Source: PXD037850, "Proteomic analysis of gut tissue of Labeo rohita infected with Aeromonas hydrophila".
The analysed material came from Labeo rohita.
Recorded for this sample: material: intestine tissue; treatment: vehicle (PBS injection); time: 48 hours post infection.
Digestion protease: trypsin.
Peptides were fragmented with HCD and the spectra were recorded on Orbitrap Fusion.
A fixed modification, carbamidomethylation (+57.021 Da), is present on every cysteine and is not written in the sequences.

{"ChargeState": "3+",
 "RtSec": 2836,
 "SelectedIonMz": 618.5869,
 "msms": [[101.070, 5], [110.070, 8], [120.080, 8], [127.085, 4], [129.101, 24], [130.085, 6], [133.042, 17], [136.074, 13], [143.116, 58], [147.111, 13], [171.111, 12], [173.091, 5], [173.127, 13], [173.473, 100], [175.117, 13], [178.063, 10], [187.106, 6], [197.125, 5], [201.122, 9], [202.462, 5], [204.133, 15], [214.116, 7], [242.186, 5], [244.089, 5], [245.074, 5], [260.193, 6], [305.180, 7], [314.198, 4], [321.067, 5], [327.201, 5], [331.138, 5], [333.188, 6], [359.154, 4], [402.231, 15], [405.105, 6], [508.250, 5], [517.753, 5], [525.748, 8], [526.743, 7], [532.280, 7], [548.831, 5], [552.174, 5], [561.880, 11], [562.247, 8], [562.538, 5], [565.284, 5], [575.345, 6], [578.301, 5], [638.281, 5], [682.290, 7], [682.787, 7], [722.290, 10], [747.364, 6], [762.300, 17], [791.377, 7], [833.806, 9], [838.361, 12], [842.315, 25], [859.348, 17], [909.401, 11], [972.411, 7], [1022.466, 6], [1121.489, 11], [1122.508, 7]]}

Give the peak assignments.
147.111 is y1 +K; 204.133 is y2 +G; 305.180 is y3 +T; 402.231 is y4 +P; 722.290 is y6 +CC; 859.348 is y7 +H; 682.290 is y11(2+); 762.300 is y12(2+) +C; 842.315 is y13(2+) +C; 561.880 is y13(3+); 171.111 is b2 +AV; 331.138 is b3 +C; 129.101 is y1-18; 130.085 is y1-17; 187.106 is y2-17; 833.806 is y13-17(2+); 143.116 is a2; 405.105 is int(CED); 552.174 is int(CEDF); 110.070 is H immonium; 120.080 is F immonium; 133.042 is C(cam) immonium; 682.787 is y11(2+) 13C

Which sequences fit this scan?
AVCCEDFIHCCPTGK [99%]